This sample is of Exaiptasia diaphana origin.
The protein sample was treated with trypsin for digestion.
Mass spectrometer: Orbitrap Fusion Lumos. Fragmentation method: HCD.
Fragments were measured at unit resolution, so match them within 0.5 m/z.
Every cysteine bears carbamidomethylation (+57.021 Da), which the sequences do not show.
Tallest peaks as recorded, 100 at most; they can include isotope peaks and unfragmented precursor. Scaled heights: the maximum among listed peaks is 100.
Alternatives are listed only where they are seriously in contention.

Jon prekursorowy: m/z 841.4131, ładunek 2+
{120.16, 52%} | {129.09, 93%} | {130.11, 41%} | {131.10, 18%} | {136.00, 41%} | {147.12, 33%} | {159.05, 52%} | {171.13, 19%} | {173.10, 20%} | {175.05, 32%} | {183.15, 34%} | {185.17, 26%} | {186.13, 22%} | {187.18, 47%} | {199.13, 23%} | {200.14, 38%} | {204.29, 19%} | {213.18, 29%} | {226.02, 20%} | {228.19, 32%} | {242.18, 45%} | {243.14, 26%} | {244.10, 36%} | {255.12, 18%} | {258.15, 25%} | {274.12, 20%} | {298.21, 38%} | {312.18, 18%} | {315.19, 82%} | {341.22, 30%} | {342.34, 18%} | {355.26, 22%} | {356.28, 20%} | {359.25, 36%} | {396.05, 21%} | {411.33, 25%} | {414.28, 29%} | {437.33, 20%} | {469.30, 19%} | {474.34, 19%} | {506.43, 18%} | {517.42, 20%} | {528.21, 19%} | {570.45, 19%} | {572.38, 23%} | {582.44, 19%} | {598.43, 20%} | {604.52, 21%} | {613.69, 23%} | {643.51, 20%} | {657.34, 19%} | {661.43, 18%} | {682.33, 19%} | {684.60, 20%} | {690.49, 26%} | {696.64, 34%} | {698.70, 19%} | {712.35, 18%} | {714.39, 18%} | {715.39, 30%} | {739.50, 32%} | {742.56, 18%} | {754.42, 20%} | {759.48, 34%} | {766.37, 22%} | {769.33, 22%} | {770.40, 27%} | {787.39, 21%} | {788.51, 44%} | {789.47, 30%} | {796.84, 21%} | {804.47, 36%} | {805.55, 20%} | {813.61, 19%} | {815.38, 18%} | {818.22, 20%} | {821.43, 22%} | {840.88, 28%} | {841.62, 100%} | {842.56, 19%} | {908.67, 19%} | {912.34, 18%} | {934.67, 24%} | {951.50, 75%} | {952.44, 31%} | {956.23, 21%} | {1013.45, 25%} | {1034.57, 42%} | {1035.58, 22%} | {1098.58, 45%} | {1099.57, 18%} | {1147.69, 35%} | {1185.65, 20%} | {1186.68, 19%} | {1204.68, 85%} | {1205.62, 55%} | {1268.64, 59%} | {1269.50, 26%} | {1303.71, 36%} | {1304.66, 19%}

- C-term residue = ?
  Arginine [R].

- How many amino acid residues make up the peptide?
  15 residues.

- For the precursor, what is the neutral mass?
  1680.812 Da [(m/z − 1.00728) × 2].

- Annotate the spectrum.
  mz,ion
120.16,Imm-F
159.05,a2+
175.05,y1+
187.18,b2+
298.21,b3-NH3+
315.19,b3+
341.22,y3-H2O+
359.25,y3+
414.28,b4+
474.34,y4+
684.60,y12++
690.49,y6+
714.39,b7-NH3+
787.39,y7-NH3+
804.47,y7+
805.55,y7+ isotope
951.50,y8+
952.44,y8+ isotope
1098.58,y9+
1099.57,y9+ isotope
1268.64,y11+
1269.50,y11+ isotope

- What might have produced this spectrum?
  SVQVGLM[+15.9949]FNSEDALR
Confidence: almost certain

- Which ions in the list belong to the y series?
  y1, y3, y4, y6, y7, y8, y9, y11 and y12.

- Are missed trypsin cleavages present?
  It has none.

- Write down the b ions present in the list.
  b2, b3 and b4.